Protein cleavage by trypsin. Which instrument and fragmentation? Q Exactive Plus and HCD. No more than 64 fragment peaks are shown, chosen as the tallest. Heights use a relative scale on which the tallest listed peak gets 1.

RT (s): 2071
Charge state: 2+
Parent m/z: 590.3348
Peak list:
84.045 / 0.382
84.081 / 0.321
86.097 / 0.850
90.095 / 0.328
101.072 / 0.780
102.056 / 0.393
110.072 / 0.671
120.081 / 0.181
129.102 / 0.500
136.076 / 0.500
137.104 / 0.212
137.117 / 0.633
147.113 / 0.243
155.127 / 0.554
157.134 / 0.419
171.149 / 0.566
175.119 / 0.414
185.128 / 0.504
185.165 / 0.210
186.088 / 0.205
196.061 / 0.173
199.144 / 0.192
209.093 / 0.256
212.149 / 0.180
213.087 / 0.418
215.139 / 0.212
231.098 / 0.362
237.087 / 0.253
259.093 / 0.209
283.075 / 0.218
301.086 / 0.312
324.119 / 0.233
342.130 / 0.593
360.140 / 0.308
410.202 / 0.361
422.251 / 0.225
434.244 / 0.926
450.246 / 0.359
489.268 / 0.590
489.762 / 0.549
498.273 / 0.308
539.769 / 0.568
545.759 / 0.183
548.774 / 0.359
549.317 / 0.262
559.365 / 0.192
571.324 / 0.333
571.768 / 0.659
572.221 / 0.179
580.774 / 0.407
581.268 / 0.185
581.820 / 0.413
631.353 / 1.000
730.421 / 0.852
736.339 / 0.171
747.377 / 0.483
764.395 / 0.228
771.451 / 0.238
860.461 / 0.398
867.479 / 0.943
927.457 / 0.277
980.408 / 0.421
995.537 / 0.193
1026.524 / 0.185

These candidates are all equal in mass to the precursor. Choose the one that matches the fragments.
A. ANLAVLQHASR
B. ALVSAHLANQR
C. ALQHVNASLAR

C, sequence ALQHVNASLAR. Count of matched b and y ions: 2 for A, 4 for B and 10 for C.

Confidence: 99%
Ions assigned: immonium Q-NH3 (84.045); immonium L/I (86.097); immonium Q (101.072); immonium H (110.072); a2 (157.134); y1 (175.119); b2 (185.128); a4 (422.251); y8^2 (434.244); b4 (450.246); y9-H2O^2 (489.268); y9-NH3^2 (489.762); y9^2 (498.273); b5 (549.317); precursor-NH3^2 (581.820); y6 (631.353); y7 (730.421); y8 (867.479); y9 (995.537)